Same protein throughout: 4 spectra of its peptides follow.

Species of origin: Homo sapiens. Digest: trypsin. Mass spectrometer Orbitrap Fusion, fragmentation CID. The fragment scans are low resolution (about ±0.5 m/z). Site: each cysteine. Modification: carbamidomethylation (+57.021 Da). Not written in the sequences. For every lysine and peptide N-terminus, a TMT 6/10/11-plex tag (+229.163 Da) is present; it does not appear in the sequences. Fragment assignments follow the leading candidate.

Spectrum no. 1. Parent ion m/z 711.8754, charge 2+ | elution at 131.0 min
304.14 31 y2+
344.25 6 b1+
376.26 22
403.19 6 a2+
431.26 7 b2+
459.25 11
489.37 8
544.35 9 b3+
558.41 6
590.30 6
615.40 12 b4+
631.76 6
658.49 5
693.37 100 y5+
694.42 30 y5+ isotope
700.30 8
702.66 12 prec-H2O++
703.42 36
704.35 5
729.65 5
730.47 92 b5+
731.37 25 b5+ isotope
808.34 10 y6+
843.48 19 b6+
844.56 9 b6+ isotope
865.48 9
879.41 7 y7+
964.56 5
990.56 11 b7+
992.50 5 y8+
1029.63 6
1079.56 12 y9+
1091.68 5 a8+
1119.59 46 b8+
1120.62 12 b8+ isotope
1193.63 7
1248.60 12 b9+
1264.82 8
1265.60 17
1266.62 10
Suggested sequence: NSLADIFEER - very high

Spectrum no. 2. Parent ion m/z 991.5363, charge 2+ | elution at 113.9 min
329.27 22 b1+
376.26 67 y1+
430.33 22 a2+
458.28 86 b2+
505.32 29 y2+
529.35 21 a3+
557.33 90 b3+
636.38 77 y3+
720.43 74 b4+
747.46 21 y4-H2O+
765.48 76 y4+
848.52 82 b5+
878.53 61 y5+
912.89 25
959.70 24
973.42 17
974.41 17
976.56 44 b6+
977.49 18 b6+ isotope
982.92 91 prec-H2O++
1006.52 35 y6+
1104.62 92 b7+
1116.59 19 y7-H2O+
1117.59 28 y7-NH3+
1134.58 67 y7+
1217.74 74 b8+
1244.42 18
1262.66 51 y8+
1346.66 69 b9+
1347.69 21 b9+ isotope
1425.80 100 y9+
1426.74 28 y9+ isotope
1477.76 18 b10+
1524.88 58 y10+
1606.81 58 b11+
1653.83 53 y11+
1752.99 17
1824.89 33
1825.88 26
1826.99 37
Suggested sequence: VEVYQQQIEMEK - very high

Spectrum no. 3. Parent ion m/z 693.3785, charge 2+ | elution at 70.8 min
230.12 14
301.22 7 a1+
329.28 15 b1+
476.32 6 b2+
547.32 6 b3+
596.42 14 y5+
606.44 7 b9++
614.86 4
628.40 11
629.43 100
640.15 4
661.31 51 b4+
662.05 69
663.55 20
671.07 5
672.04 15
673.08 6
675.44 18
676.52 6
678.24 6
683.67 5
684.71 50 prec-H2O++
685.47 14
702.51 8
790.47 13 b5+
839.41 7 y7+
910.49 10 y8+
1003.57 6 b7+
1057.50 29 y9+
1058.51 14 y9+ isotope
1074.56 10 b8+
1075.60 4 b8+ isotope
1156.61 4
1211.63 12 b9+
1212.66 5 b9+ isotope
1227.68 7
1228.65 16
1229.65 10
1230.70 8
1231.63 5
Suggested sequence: VFANEVNAHR - very high

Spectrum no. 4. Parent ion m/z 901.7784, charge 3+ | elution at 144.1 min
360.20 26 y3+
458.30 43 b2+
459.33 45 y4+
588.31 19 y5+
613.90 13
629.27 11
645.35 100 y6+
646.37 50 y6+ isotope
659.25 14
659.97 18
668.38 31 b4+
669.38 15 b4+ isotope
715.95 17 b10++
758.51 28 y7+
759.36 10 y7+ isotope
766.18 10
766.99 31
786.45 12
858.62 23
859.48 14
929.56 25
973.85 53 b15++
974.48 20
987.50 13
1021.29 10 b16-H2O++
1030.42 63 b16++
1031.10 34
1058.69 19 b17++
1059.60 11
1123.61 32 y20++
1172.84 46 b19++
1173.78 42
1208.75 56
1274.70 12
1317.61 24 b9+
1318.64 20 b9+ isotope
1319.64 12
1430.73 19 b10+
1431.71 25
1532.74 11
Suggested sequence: DIPLDCDCVLTGEDILGEVANR - very high

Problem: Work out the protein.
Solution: Microtubule-actin cross-linking factor 1, isoforms 6/7 (MACF1, O94854).